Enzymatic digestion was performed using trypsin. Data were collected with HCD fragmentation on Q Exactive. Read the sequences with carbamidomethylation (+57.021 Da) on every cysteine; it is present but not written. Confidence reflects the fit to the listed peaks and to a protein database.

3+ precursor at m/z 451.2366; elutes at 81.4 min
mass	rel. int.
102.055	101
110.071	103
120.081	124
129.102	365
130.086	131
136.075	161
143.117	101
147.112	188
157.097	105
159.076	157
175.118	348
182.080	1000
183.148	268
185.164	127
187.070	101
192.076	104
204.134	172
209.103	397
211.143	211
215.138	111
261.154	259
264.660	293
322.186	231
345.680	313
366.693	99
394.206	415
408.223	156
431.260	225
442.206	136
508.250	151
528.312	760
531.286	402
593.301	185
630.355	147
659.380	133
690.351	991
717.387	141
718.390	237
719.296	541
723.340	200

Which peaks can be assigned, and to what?
immonium E at 102.055; immonium H at 110.071; y1-H2O at 129.102; y1-NH3 at 130.086; y1 at 147.112; y2 at 204.134; b2 at 209.103; y3 at 261.154; y6++ at 264.660; b3 at 322.186; y5 at 431.260; b5 at 508.250; y6 at 528.312; b7 at 723.340

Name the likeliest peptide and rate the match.
1) AHIGETNTPGLGGK [0.99]

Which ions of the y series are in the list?
y1, y2, y3, y5 and y6.

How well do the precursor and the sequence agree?
The theoretical value, m/z 451.2370, yields a relative error of -0.9 ppm.